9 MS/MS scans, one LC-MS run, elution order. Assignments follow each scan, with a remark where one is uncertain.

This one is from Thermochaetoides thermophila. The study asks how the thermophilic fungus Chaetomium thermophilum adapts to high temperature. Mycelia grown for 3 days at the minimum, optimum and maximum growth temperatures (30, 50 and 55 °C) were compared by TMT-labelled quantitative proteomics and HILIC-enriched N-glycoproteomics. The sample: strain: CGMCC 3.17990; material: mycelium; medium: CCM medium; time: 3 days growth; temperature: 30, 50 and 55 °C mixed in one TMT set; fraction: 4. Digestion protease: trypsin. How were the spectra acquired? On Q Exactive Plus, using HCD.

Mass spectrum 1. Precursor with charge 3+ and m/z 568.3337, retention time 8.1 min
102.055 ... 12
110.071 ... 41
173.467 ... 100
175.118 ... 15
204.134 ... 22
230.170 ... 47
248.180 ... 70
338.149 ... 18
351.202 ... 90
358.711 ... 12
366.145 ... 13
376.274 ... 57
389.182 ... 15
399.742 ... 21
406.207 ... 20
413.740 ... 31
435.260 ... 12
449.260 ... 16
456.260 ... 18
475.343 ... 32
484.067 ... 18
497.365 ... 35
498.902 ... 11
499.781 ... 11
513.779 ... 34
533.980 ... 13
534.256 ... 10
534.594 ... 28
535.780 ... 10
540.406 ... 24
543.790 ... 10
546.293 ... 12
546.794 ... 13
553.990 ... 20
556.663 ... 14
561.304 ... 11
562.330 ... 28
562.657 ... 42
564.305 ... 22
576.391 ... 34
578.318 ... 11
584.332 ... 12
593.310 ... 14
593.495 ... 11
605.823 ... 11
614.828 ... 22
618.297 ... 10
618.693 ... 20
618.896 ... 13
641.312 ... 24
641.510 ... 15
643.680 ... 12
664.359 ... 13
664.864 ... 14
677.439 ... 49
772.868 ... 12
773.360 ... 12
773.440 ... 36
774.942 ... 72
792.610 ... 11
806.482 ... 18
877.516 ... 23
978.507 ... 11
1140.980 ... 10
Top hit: (+229.16)-RQSPQAETTVK(+229.16)
Confidence: medium
Also possible: nothing close
Peaks accounted for: {"immonium E": 102.055, "cleaved tag": 230.170, "y1": 376.274, "b5 2+": 413.740, "b6 2+": 449.260, "y2": 475.343, "b7 2+": 513.779, "p-H2O 3+": 562.330, "p-NH3 3+": 562.657, "b8 2+": 564.305, "y3": 576.391, "b3-NH3": 584.332, "b9-H2O 2+": 605.823, "b9 2+": 614.828, "b10 2+": 664.359, "b10 2+ isotope": 664.864, "y4": 677.439, "y5": 806.482, "y6": 877.516}

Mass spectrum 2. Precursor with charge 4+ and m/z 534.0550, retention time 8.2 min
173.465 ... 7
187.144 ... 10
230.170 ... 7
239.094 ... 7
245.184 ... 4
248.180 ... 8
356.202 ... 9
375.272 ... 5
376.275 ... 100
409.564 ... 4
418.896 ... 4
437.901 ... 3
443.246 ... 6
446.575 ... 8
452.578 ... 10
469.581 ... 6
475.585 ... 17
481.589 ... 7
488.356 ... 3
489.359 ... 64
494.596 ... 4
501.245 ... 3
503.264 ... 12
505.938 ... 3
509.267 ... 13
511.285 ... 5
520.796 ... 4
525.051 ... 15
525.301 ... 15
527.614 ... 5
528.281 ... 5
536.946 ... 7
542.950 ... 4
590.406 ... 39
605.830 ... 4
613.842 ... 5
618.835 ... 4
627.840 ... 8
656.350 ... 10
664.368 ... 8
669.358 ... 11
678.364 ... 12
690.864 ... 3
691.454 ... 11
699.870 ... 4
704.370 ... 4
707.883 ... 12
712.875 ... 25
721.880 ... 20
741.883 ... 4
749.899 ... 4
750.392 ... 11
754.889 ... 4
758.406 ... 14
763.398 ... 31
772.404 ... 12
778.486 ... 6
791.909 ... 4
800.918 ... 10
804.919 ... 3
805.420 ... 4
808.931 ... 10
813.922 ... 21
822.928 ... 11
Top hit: (+229.16)-RGPARPSDSTTSTTIK(+229.16)
Confidence: fairly high
Also possible: nothing close
Peaks accounted for: {"cleaved tag": 230.170, "y2 2+": 245.184, "b8 3+": 356.202, "y1": 376.275, "b10 3+": 418.896, "b11 3+": 452.578, "b12 3+": 481.589, "y2": 489.359, "y8-H2O 2+": 525.301, "y3": 590.406, "b10-H2O 2+": 618.835, "b10 2+": 627.840, "b11-H2O 2+": 669.358, "b11 2+": 678.364, "y4": 691.454, "b12-H2O 2+": 712.875, "b12 2+": 721.880, "b13-H2O 2+": 763.398, "b13 2+": 772.404, "y5": 778.486, "b14-H2O 2+": 813.922, "b14 2+": 822.928}

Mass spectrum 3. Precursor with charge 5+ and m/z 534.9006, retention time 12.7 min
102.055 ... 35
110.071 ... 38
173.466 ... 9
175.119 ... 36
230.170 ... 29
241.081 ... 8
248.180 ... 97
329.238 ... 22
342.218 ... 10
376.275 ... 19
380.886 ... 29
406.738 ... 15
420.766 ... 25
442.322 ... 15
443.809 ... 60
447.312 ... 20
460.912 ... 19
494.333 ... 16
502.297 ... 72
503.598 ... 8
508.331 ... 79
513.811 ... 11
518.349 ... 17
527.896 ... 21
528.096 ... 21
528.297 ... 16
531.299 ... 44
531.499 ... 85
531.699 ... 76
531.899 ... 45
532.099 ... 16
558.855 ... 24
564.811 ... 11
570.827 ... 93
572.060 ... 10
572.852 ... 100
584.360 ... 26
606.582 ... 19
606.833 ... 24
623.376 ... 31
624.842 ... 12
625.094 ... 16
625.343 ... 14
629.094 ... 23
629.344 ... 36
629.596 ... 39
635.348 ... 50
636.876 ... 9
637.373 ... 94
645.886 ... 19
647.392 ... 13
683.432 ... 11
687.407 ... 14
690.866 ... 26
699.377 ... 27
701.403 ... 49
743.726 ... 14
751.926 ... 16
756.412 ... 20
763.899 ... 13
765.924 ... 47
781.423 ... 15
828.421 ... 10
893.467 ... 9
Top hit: no reliable match

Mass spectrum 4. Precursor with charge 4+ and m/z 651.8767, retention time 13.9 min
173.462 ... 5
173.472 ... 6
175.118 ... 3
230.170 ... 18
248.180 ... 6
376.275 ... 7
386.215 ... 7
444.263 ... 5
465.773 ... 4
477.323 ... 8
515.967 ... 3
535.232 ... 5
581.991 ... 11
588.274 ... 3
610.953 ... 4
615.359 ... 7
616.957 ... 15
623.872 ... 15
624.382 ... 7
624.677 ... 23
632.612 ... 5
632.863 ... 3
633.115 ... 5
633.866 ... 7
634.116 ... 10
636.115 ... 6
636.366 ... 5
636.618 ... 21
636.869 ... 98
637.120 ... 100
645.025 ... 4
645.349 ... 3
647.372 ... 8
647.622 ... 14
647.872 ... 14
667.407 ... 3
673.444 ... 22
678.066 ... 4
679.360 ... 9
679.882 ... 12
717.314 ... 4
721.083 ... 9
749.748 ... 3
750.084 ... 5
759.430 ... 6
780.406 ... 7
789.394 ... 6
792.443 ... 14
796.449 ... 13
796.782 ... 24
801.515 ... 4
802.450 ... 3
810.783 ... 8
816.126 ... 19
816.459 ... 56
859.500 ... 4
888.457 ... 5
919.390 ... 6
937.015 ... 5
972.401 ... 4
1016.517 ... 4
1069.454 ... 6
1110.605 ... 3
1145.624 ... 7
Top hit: (+229.16)-VDEAK(+229.16)VEEPK(+229.16)AEESK(+229.16)
Confidence: fairly high
Also possible: nothing close
Peaks accounted for: {"cleaved tag": 230.170, "y1": 376.275, "b2": 444.263, "b7 2+": 615.359, "y7 2+": 623.872, "p-H2O 4+": 647.372, "p-NH3 4+": 647.622, "p-NH3 4+ isotope": 647.872, "y12 3+": 678.066, "b8 2+": 679.882, "y13 3+": 721.083, "y14 3+": 759.430, "y10 2+": 802.450}

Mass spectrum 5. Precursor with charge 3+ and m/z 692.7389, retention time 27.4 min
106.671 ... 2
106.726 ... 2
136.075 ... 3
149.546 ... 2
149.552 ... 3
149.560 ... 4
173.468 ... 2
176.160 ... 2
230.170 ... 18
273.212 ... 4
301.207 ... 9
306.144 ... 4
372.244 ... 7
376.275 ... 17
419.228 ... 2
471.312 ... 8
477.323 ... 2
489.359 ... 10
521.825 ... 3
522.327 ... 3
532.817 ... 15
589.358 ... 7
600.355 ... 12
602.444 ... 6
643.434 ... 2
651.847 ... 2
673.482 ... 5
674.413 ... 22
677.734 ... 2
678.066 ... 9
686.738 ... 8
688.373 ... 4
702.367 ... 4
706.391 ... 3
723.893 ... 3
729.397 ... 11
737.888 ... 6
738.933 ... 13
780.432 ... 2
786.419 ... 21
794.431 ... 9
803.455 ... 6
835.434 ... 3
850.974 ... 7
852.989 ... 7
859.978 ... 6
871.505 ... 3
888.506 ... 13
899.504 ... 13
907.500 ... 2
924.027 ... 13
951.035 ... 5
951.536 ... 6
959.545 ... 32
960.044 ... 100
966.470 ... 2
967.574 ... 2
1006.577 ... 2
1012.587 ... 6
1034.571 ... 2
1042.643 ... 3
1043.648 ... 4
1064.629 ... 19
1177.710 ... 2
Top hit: (+229.16)-IQEWLPEAM(+15.99)K(+229.16)K(+229.16)
Confidence: low
Also possible: (+229.16)-AHGK(+229.16)SATESM(+15.99)LIK(+229.16) (very low)
More than one sequence is compatible with the scan.
Peaks accounted for for the leading candidate: {"cleaved tag": 230.170, "y1": 376.275, "b2": 471.312, "y6 2+": 589.358, "b3": 600.355, "p-H2O 3+": 686.738, "y8 2+": 738.933, "y9 2+": 803.455, "b10 2+": 850.974}

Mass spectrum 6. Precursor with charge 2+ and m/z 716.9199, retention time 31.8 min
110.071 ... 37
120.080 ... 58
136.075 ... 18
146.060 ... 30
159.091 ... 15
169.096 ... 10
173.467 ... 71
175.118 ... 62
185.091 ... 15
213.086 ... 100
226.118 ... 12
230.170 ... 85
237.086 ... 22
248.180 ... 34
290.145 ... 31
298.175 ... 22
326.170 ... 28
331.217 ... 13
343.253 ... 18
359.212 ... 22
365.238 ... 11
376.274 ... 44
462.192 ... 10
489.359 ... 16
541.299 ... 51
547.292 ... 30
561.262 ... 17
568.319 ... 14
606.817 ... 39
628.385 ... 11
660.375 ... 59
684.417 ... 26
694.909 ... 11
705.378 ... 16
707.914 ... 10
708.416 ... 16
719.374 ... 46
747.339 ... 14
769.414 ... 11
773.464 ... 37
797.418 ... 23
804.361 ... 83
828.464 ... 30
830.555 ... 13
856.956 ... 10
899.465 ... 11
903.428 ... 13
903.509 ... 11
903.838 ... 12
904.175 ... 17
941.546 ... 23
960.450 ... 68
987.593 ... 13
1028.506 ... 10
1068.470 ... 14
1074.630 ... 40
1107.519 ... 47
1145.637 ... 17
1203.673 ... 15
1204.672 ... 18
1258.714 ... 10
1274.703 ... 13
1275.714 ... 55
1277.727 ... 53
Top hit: (+229.16)-ESTIPALFGIR
Confidence: fairly high
Also possible: nothing close
Peaks accounted for: {"immonium F": 120.080, "y1": 175.118, "cleaved tag": 230.170, "a1": 331.217, "b1": 359.212, "b3": 547.292, "b4": 660.375, "p-H2O 2+": 707.914, "p-H2O 2+ isotope": 708.416, "y7": 773.464, "b6": 828.464, "b7": 941.546, "y9": 987.593, "y10": 1074.630, "b9": 1145.637, "b10": 1258.714}

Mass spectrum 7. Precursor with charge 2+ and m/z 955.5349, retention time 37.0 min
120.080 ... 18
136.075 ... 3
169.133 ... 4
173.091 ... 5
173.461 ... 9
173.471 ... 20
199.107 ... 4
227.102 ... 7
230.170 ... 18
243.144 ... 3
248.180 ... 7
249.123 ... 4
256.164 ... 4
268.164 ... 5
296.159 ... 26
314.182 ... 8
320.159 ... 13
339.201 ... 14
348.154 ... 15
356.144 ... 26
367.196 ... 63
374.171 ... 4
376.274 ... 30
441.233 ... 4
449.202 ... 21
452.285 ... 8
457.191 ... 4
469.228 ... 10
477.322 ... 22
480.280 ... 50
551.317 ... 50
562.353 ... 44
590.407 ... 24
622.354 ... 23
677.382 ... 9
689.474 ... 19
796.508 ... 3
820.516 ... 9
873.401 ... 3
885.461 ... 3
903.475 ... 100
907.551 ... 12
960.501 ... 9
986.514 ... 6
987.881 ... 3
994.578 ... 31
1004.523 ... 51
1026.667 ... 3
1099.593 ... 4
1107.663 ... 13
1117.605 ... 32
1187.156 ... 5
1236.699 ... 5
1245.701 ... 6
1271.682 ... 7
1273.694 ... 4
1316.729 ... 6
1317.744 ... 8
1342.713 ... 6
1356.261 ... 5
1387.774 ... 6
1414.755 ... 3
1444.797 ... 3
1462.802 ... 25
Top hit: none found

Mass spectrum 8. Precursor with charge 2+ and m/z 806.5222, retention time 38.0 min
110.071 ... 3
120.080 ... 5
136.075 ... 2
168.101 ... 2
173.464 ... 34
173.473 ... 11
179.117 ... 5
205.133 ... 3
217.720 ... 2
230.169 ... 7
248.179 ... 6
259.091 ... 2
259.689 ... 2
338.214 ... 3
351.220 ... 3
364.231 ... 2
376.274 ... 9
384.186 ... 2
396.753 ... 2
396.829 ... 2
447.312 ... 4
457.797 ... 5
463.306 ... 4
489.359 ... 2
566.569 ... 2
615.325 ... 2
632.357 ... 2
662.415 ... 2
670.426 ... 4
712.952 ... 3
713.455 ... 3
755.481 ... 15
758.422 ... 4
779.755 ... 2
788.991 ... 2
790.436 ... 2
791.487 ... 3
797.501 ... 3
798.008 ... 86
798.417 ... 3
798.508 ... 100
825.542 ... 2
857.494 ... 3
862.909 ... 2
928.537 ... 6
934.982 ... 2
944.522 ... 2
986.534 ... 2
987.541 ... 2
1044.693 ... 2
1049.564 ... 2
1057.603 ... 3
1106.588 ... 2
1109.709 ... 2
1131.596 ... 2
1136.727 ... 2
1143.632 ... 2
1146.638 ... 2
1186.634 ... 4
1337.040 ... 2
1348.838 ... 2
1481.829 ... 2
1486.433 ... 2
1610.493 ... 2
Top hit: no peptide assigned

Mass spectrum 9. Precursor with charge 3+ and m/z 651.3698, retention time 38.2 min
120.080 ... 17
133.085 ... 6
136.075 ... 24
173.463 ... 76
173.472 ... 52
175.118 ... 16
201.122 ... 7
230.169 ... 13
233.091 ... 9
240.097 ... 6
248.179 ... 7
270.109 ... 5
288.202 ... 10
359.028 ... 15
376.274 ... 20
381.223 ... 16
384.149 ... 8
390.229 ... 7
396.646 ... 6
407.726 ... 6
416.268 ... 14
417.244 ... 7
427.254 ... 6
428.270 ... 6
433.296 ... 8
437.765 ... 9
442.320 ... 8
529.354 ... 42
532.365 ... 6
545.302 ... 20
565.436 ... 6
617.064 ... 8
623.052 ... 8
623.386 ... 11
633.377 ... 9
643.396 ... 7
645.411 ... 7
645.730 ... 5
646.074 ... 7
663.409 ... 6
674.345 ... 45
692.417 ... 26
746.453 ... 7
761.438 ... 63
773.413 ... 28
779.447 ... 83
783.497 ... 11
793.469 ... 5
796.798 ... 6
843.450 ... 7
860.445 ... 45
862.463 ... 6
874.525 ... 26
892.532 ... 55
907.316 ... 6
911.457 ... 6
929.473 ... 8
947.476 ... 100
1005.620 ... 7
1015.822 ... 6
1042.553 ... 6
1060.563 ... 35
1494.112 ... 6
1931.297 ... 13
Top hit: (+229.16)-SVIYSLLSSVEQELR
Confidence: high
Also possible: nothing close
Peaks accounted for: {"immonium Y": 136.075, "y1": 175.118, "SL internal": 201.122, "cleaved tag": 230.169, "y2": 288.202, "b2": 416.268, "y3": 417.244, "b3": 529.354, "y4": 545.302, "y5": 674.345, "b4": 692.417, "b5-H2O": 761.438, "y6": 773.413, "b5": 779.447, "y7": 860.445, "b6-H2O": 874.525, "b6": 892.532, "y8-H2O": 929.473, "y8": 947.476, "b7": 1005.620, "y9-H2O": 1042.553, "y9": 1060.563}